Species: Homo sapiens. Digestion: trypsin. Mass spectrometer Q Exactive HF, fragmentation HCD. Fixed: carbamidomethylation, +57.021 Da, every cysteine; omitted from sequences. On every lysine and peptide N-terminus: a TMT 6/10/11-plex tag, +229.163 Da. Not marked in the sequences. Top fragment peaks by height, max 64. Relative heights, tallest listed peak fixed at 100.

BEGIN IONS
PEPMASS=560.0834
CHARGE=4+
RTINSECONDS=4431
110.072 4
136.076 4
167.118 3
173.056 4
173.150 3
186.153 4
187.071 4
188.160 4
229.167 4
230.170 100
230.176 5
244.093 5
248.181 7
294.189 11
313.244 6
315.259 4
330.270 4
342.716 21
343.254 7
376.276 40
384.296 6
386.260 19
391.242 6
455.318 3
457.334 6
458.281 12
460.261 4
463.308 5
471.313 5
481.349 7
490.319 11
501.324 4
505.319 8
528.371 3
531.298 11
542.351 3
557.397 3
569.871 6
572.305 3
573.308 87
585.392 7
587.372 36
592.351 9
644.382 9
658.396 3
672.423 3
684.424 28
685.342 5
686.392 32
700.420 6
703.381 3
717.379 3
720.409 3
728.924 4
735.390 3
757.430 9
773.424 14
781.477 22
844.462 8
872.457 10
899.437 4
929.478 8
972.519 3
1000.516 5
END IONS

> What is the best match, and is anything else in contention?
IDDIADGAVKPPPNK
Confidence in the match: very strong
Also possible: nothing close

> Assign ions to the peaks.
173.056: internal DG
187.071: internal AD
230.170: intact tag
244.093: internal ADG
294.189: y3^2
315.259: a1
342.716: y4^2
343.254: b1
376.276: y1
391.242: y5^2
455.318: internal KP
457.334: internal VK
458.281: b2
490.319: y2
528.371: internal AVK
569.871: y6^2
573.308: b3
585.392: internal GAVK
587.372: y3
658.396: a4
684.424: y4
686.392: b4
720.409: b10-17^2
728.924: b10^2
757.430: b5
781.477: y5
844.462: a6
872.457: b6
929.478: b7
972.519: a8
1000.516: b8

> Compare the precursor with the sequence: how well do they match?
The mass error is +0.4 ppm, as the calculated m/z is 560.0832.

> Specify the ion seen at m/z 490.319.
m/z 490.319 is y2: the last 2 residues (NK), charge 1+.